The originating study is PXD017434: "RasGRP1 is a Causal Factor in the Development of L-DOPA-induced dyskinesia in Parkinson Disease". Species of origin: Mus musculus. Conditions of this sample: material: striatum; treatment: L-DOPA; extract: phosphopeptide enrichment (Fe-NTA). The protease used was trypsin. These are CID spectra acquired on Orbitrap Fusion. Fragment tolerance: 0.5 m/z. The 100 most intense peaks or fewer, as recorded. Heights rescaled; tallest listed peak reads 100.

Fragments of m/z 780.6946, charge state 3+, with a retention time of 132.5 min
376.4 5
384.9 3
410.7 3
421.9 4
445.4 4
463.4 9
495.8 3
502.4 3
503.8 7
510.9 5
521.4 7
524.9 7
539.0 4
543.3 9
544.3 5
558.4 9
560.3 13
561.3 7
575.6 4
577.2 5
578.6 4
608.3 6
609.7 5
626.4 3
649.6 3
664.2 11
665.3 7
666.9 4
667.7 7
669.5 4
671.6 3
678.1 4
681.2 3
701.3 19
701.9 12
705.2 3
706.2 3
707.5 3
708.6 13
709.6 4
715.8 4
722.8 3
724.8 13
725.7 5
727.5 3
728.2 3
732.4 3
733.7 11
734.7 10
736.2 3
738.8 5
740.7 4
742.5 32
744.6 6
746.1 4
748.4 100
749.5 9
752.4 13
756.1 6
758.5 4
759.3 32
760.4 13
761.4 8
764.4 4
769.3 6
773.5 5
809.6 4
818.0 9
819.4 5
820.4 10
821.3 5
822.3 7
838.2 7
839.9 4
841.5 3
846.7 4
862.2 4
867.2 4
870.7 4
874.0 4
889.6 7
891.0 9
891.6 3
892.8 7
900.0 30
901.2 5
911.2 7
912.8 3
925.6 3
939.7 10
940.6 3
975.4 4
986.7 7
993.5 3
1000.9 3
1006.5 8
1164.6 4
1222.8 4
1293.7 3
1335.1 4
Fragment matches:
376.4 → y1
543.3 → y2
820.4 → y4
1006.5 → y6
664.2 → b4
818.0 → b13^2+
445.4 → y2-98
608.3 → y3-98
724.8 → y10-18^2+
759.3 → b5-18
733.7 → y10^2+ or y11-98^2+
748.4 → prec-98^3+
760.4 → b5-18 isotope
821.3 → y4 isotope
Suggested sequence: [TMT6plex]-FAESLPSDEEGENYS[Phospho]K[TMT6plex], probable, 90%; else [TMT6plex]-FAESLPSDEEGENY[Phospho]SK[TMT6plex], outside chance, 10%
Chemical formula: C93[13C]8H153N20[15N]2O39P
Cleavages seen: 6 of 15
Precursor neutral mass: 2339.062 Da
Order not fixed by the main ion series: F1-S4, L5-E10, G11-E12